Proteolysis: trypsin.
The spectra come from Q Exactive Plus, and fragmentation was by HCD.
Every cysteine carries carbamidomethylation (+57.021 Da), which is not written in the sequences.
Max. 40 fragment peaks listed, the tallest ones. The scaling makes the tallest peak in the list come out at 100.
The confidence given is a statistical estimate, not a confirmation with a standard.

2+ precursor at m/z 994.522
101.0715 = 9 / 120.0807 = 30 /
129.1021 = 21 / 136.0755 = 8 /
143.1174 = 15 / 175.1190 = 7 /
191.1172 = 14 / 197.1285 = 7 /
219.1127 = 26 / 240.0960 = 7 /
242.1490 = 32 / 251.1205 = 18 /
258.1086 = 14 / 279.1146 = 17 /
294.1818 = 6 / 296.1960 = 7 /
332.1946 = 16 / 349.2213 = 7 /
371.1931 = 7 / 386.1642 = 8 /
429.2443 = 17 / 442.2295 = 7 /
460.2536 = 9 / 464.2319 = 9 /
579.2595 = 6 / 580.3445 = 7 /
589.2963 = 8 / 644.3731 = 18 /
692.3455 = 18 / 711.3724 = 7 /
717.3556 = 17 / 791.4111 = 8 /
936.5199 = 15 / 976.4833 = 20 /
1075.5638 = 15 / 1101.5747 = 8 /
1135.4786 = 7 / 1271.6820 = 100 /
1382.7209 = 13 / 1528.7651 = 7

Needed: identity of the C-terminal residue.
The residue is lysine (K).

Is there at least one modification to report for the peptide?
No.

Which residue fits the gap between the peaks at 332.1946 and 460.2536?
Difference 128.0590, in line with glutamine (Q) (residue mass 128.0586).

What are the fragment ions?
m/z 464.2319: y4
m/z 579.2595: y5 +D
m/z 692.3455: y6 +I
m/z 791.4111: y7 +V
m/z 976.4833: y9 +NA
m/z 1075.5638: y10 +V
m/z 1271.6820: y12 +PV
m/z 1528.7651: y14 +EQ
m/z 219.1127: b2 +FA
m/z 332.1946: b3 +L
m/z 460.2536: b4 +Q
m/z 589.2963: b5 +E
m/z 717.3556: b6 +Q
m/z 129.1021: y1-H2O
m/z 1382.7209: y13-NH3
m/z 191.1172: a2
m/z 197.1285: PV internal
m/z 240.0960: QE-H2O internal
m/z 242.1490: LQ internal
m/z 258.1086: QE internal
m/z 296.1960: PVV internal
m/z 371.1931: LQE internal
m/z 386.1642: QEQ internal
m/z 442.2295: ALQE internal
m/z 580.3445: PVVNAV internal
m/z 101.0715: immonium Q
m/z 120.0807: immonium F

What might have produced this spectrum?
1. FALQEQPVVNAVIDDTTK - 0.99

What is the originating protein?
Dihydrolipoyllysine-residue succinyltransferase component of 2-oxoglutarate dehydrogenase complex, mitochondrial (DLST, P36957), residues 290 to 307.